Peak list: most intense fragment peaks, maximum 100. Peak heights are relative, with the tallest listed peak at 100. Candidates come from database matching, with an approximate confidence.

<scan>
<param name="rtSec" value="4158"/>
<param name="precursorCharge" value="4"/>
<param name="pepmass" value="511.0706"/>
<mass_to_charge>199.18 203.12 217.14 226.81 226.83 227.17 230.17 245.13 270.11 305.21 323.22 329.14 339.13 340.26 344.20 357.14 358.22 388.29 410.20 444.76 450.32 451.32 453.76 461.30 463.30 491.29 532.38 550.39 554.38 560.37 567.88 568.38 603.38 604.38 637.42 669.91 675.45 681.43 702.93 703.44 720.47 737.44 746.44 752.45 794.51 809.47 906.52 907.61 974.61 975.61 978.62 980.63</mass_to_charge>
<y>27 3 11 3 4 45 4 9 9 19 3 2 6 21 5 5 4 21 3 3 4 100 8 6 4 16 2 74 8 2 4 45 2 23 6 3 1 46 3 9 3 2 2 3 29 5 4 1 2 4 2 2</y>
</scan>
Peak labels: y1 (451.32), y2 (550.39), y3 (637.42), y4 (752.45), y5 (809.47), y6 (906.52), y6(2+) (453.76), y7(2+) (669.91), b1 (491.29), b2 (604.38), b3 (703.44), b4(2+) (568.38), b7(2+) (702.93), b8(2+) (746.44), y2-H2O (532.38), y6-H2O(2+) (444.76), b8-H2O(2+) (737.44), a1 (463.30), a3 (675.45), int PGD (270.11), int PGDS (357.14), whole tag (305.21)
Candidates:
  [+304.2071]-WLVK[+304.2071]PGDSVK[+304.2071] - 0.99
Modifications: a TMTpro tag on the N-terminus, a TMTpro tag on K4 and a TMTpro tag on K10 | Elemental formula: C77[13C]21H160N16[15N]6O23 | Theoretical neutral mass: 2040.2553 Da | Precursor error: -1.0 ppm | Protein match: Dihydrolipoamide acetyltransferase component of pyruvate dehydrogenase complex (pdhC, Q6MPR6) | Location: 139-148 | Taxon: Bdellovibrio bacteriovorus | Neutral mass: 2040.253 Da

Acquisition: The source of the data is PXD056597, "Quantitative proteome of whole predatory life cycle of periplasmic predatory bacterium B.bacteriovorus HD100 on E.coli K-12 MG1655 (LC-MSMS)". organism=Bdellovibrio bacteriovorus HD100. The sample: strain: HD100 and K-12 MG1655; material: cell pellet; genotype: wild type; medium: Ca/HEPES buffer. Proteins were proteolysed with trypsin. Instrument | Orbitrap Fusion Lumos.